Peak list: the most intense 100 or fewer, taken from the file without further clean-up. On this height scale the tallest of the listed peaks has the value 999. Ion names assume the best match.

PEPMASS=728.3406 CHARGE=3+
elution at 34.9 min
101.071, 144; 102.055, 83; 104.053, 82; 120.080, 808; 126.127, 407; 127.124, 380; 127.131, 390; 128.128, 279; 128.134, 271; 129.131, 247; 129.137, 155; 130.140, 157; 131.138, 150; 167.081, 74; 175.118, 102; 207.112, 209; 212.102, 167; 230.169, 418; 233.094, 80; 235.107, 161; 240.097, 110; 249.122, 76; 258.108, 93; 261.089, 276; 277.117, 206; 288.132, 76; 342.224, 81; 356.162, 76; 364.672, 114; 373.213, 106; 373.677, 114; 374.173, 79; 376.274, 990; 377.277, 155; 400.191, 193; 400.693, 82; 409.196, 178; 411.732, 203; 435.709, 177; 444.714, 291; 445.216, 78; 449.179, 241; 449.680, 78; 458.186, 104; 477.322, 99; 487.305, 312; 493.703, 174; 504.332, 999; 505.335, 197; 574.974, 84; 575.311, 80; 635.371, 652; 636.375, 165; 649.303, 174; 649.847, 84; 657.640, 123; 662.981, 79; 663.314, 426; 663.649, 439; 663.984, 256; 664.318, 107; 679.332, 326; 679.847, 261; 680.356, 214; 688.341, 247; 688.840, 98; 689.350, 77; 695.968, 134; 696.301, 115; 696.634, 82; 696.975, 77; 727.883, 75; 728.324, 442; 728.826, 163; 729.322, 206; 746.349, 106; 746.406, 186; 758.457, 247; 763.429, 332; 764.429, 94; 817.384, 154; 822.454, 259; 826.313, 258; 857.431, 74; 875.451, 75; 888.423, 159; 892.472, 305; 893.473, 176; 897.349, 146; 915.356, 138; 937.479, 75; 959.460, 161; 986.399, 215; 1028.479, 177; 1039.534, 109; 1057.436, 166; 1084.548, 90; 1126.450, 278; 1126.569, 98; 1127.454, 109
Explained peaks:
y1 +K[TMT6plex]	376.274
y2 +Q	504.332
y3 +M	635.371
y4 +Q	763.429
y5 +E	892.472
y6 +F	1039.534
y7 +S	1126.569
b7	915.356
b8 +A	986.399
b9 +A	1057.436
y2-NH3	487.305
y4-NH3	746.406
y5-NH3	875.451
b6-H3PO4	746.349
b6-H2O	826.313
b7-H3PO4	817.384
b7-H2O	897.349
b8-H3PO4	888.423
b9-H3PO4	959.460
b10-H2O	1126.450
int. SF-CO	207.112
int. SF	235.107
int. EQ-H2O	240.097
int. FE-CO	249.122
int. EQ	258.108
int. FE	277.117
immonium Q	101.071
immonium E	102.055
immonium M	104.053
immonium F	120.080
cleaved tag	230.169
reporter ion	126.127
reporter ion	127.124
reporter ion	127.131
reporter ion	128.128
reporter ion	128.134
reporter ion	129.131
reporter ion	129.137
reporter ion	130.140
reporter ion	131.138
y1+i	377.277
y2+i	505.335
y3+i	636.375
y4+i	764.429
y5+i	893.473
b10-H2O+i	1127.454
Ranking:
- [TMT6plex]-DTS[Phospho]SGSAAASFEQMQK[TMT6plex] (more likely than not, 65%)
- [TMT6plex]-DTSS[Phospho]GSAAASFEQMQK[TMT6plex] (less likely, 30%)
Same sequence; the site is what is uncertain.

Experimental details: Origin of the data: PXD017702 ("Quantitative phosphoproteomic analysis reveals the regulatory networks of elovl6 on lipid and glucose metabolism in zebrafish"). The sample originates from Danio rerio. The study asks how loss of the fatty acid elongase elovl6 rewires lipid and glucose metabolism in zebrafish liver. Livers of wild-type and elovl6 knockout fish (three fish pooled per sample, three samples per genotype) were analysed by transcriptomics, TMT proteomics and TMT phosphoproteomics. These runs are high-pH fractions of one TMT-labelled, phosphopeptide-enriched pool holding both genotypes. Recorded for this sample: material: liver; extract: IMAC phosphopeptide enrichment; tmt mix: wild type and elovl6 knockout livers. The enzyme used for digestion was trypsin. Fragmentation by HCD; spectra measured on Q Exactive Plus.